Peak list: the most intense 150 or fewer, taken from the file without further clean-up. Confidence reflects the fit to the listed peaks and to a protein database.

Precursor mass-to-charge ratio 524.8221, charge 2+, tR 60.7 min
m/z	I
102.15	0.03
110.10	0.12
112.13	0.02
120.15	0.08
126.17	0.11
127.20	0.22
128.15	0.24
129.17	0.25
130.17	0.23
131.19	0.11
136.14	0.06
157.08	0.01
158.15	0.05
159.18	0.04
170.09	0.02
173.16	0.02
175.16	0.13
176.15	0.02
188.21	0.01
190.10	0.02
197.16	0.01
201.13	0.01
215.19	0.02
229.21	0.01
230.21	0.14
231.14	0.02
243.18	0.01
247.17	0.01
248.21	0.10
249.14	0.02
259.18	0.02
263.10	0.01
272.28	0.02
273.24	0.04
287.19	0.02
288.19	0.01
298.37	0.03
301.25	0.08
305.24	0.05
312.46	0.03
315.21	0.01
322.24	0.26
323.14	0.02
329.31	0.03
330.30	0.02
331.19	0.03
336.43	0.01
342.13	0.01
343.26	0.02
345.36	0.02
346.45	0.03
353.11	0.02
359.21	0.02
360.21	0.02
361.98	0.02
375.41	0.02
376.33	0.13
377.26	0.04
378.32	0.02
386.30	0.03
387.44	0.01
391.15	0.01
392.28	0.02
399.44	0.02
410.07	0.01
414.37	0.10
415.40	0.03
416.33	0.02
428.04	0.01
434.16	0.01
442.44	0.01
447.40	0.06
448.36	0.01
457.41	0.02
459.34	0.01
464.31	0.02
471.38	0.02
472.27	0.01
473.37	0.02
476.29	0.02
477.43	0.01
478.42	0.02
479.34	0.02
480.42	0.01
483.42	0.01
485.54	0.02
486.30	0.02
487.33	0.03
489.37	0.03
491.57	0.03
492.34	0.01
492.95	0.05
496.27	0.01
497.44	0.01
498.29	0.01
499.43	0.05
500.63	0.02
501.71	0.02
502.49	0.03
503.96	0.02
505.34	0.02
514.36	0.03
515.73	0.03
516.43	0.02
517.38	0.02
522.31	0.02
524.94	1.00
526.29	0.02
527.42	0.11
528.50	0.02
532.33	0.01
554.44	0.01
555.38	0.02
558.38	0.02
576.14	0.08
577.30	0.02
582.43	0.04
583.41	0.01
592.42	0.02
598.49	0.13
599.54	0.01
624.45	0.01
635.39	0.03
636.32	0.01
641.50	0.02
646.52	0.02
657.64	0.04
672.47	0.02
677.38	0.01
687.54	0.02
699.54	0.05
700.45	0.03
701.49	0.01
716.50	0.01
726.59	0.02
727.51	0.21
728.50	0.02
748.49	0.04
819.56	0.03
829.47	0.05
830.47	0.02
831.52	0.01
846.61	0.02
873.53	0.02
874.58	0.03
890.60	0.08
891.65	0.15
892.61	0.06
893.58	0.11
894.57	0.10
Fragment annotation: 175.16 y1, 322.24 y2, 522.31 y4, 635.39 y5, 748.49 y6, 301.25 b1, 414.37 b2, 527.42 b3, 598.49 b4, 727.51 b5, 874.58 b6, 158.15 y1-NH3, 305.24 y2-NH3, 273.24 a1, 386.30 a2, 499.43 a3, 699.54 a5, 515.73 parent-H2O++, 120.15 imm F, 415.40 b2 13C, 528.50 b3 13C, 599.54 b4 13C, 636.32 y5 13C, 728.50 b5 13C
Sequence: (+229.16)-AILAEFR (almost certain)
PTMs: a TMT 6/10/11-plex tag on the N-terminus
Chemical formula: C46[13C]4H82N11[15N]O12
Error: +1.6 ppm
Intensity explained: 23%
Protein: Origin recognition complex subunit 1 (ORC1, Q13415)
Position in protein: 780-786
Organism: Homo sapiens
Neutral mass: 1047.630 Da

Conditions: This one is from Homo sapiens. Proteolytic enzyme: trypsin. Spectra were acquired by HCD fragmentation; the instrument was Orbitrap Fusion. MS2 resolution: low (0.5 m/z tolerance).